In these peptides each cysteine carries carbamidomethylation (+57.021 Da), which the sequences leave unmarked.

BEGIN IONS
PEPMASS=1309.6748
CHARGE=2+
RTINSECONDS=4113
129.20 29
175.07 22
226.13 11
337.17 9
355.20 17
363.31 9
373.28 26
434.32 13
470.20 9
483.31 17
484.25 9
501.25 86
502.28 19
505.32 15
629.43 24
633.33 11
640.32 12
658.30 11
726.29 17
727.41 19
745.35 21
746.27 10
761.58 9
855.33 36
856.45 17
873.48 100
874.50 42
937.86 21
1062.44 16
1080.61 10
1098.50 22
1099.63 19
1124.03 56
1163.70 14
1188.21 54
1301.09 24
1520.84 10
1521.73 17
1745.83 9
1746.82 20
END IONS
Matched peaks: 175.07: y1; 355.20: b3-H2O; 363.31: y3; 373.28: b3; 434.32: y4; 470.20: b4; 505.32: y5; 633.33: y6; 640.32: b6-H2O; 658.30: b6; 727.41: b7-H2O; 745.35: b7; 746.27: b7 M+1; 855.33: b8-H2O; 873.48: b8; 874.50: y8; 937.86: y18++; 1062.44: y10; 1080.61: b11-H2O; 1098.50: b11; 1099.63: b11 M+1; 1124.03: y22++; 1163.70: y11; 1520.84: y14; 1745.83: y17
First choice: EDKPTSSKPGAPFITSTLQQAASTR, 99%
Calculated monoisotopic mass: 2617.3348 Da
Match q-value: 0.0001
Measured neutral mass: 2617.335 Da
Stretches of unproven order: E1-K3, T5-S6, P9-A11, P12-I14, S16-T17, L18-Q19, S23-T24

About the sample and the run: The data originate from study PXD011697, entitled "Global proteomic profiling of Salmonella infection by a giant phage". This one is from Salmonella phage SPN3US. Sample details: material: cells; medium: M9CA medium with glucose. Protease used: trypsin. Instrument | Orbitrap Fusion Lumos. Fragment masses are of low resolution, good to about 0.5 m/z.